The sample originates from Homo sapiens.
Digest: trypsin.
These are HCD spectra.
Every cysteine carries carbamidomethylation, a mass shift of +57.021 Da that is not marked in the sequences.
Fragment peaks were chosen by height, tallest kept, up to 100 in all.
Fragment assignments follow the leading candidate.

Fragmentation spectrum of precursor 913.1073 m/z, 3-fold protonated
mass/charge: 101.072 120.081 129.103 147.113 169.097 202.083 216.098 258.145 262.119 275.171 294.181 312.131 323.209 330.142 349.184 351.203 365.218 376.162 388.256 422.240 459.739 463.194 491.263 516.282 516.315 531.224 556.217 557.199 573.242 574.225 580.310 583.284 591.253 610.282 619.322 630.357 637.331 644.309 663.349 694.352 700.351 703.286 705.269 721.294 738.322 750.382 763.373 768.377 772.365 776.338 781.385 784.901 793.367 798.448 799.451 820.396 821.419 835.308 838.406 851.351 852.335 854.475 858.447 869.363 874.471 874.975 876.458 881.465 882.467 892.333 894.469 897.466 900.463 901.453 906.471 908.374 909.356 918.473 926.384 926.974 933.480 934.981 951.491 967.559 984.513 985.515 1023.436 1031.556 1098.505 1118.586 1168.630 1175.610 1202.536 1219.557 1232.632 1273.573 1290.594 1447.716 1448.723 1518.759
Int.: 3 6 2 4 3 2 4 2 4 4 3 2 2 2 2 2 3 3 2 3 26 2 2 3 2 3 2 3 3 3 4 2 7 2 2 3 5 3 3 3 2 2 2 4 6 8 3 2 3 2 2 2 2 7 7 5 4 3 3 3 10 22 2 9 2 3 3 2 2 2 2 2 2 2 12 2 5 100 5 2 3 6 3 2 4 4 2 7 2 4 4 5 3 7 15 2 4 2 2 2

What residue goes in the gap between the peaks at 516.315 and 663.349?
That is a gap of 147.034, so it matches methionine (M) with oxidation (residue mass 147.035).

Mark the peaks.
y1 +K (147.113), y2 +Q (275.171), y3 +L (388.256), y4 +Q (516.315), y5 +M[+15.9949] (663.349), y6 +S (750.382), y7 +A (821.419), y8 +P (918.473), y8^2+ (459.739), y9 +L (1031.556), y9^2+ (516.282), y10 +S (1118.586), y11 +G (1175.610), y12 +G (1232.632), y14 +SQ (1447.716), y15 +A (1518.759), y18^2+ +PPV (906.471), y19^2+ +G (934.981), b2 +FN (262.119), b3 +N (376.162), b4 +S (463.194), b5 +Q (591.253), b6 +F (738.322), b7 +M (869.363), b8 +G (926.384), b9 +P (1023.436), b11 +PV (1219.557), b12 +A (1290.594), y1-H2O (129.103), y2-NH3 (258.145), y8-CH4SO (854.475), y8-H2O (900.463), y8-NH3 (901.453), y9-CH4SO (967.559), y12-CH4SO (1168.630), y18-CH4SO^2+ (874.471), y18-H2O^2+ (897.466), b5-H2O (573.242), b5-NH3 (574.225), b6-NH3 (721.294), b7-H2O (851.351), b7-NH3 (852.335), b8-H2O (908.374), b8-NH3 (909.356), b11-NH3 (1202.536), b12-NH3 (1273.573), PA internal (169.097), NS internal (202.083), SQ internal (216.098), PPV internal (294.181), NSQ-H2O internal (312.131), NSQ internal (330.142), GPPV internal (351.203), PPVA internal (365.218), PASM[+15.9949]Q internal (531.224), PPVASQ internal (580.310), PASM[+15.9949]QL internal (644.309), imm(Q) (101.072), imm(F) (120.081), y18-CH4SO^2+ 13C (874.975), y14 13C (1448.723)

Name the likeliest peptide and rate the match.
FNNSQFMGPPVASQGGSLPASM[+15.9949]QLQK
Reliability: near certain, 99%